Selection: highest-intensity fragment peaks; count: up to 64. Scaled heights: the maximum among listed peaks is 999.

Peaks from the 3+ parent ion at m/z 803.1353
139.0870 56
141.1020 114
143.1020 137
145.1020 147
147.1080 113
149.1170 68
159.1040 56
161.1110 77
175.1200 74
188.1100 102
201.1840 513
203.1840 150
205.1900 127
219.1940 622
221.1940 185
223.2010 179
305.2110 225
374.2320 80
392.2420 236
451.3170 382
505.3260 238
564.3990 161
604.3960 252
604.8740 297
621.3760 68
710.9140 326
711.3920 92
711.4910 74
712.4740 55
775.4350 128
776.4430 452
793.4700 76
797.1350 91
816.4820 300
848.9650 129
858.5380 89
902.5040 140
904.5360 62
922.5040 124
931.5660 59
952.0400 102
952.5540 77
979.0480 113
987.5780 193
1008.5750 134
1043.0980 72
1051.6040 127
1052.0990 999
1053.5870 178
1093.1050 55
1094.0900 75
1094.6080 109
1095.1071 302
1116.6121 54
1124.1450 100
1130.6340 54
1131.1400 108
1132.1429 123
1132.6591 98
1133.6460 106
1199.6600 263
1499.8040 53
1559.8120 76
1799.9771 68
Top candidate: [+304.2054]-SLVGDK[+304.2054]PDEFFLK[+304.2054]
Reliability: 0.99
Formula: C91[13C]21H179N24[15N]3O30
Calculated mass: 2406.3927 Da
Mass error: -3.6 ppm
Intensity explained: 42%
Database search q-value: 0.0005
Protein match: Uncharacterized protein (PHATRDRAFT_20677, B7G0Q2)
Species: Phaeodactylum tricornutum
Observed mass: 2406.384 Da
Residues the ladder does not order: G4-D5, P7-D8
Fragment annotation:
451.3170 → y1
564.3990 → y2
858.5380 → y4
987.5780 → y5
1199.6600 → y7
816.4820 → y8++
902.5040 → y10++
952.0400 → y11++
1008.5750 → y12++
392.2420 → b1
505.3260 → b2
604.3960 → b3
776.4430 → b5
604.8740 → b6++
710.9140 → b8++
775.4350 → b9++
848.9650 → b10++
922.5040 → b11++
979.0480 → b12++
797.1350 → parent-H2O+++
305.2110 → whole tag

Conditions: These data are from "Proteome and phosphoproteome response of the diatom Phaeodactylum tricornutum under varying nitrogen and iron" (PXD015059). The sample is from Phaeodactylum tricornutum. Experimental condition: material: cells. Peptides were generated by digestion with trypsin. Acquired on LTQ Orbitrap Velos.